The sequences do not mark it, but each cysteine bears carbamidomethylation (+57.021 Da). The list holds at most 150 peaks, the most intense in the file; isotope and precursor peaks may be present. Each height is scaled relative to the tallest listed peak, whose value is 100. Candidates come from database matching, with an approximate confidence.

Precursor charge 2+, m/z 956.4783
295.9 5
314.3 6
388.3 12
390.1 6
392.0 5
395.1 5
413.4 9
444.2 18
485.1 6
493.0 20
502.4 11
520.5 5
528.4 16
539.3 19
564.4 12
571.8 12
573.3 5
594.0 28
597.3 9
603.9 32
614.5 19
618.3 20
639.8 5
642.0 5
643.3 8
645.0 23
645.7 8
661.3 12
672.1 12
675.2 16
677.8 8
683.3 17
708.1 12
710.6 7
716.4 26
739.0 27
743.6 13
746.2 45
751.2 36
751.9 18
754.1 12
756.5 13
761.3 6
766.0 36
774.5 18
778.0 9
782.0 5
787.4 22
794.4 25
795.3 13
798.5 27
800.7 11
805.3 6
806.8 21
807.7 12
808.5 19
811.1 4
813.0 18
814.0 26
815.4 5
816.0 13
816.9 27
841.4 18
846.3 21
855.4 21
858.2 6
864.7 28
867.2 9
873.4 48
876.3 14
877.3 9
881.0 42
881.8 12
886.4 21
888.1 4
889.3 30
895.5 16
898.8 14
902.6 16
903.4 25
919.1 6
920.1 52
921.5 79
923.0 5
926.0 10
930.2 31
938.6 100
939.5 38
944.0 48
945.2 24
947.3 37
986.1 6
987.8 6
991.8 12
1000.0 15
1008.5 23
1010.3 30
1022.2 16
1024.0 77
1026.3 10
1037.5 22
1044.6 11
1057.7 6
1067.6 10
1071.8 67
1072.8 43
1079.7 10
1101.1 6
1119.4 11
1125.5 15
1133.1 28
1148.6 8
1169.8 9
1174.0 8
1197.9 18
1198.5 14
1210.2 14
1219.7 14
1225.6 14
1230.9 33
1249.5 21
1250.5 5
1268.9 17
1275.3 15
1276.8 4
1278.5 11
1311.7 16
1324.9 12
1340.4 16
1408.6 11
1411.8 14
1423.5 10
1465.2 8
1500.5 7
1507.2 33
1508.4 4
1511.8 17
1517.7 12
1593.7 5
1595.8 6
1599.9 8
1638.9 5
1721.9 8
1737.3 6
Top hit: AETVAYEDFVAAGSLAAAR, fairly high
Calculated monoisotopic mass: 1910.9374 Da | Precursor error: +2.4 ppm | Cleavages seen: 8 of 18 | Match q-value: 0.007 | Protein's organism: Ceratopteris richardii | Neutral mass: 1910.942 Da
Marked peaks:
388.3 → y(4)
444.2 → a(5) or y(10) 2+
716.4 → y(8)
746.2 → b(7)-H2O
756.5 → y(15) 2+
787.4 → y(9)
886.4 → y(10)
947.3 → p-H2O 2+
1008.5 → b(9)-H2O
1026.3 → b(9)
1125.5 → b(10)
1148.6 → y(12)
1411.8 → b(14)
1511.8 → y(15)
1593.7 → y(16)-NH3
1595.8 → b(16)
1638.9 → a(17)

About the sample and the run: Sample origin: Ceratopteris richardii. Sample conditions: run type: fraction series; material: frond extract; extract: native extract, size exclusion chromatography. The digesting enzyme was trypsin. Mass spectrometer: Orbitrap Fusion. The fragment scans are low resolution (about ±0.5 m/z).